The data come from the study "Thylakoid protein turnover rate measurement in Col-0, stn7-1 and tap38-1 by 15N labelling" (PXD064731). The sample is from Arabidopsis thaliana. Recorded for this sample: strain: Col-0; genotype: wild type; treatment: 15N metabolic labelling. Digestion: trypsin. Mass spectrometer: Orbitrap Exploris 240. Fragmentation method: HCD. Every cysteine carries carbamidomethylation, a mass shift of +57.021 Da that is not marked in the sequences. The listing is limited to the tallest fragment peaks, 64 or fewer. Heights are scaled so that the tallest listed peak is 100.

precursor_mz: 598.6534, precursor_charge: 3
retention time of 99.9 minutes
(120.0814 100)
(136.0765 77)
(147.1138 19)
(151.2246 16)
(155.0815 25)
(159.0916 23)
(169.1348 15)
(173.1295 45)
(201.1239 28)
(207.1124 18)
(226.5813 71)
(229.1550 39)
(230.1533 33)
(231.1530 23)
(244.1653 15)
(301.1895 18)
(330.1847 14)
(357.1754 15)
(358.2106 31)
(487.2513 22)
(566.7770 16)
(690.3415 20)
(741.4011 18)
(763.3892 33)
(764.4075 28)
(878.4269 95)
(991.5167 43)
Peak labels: 147.1138 is y1; 244.1653 is y2; 301.1895 is y3; 358.2106 is y4; 487.2513 is y5; 763.3892 is y7; 878.4269 is y8; 991.5167 is y9; 201.1239 is b2; 690.3415 is b6; 330.1847 is b3-H2O; 173.1295 is a2; 155.0815 is internal GP; 357.1754 is internal DQI; 120.0814 is immonium F; 136.0765 is immonium Y
Ranked matches:
1) ISFVDQILDYIEGGPK 0.99
Precursor error: +7.6 ppm
Intensity explained: 67%
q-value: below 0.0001
Observed mass: 1792.938 Da
Stretches of unproven order: I1-S2, F3-Q6, Y10-I11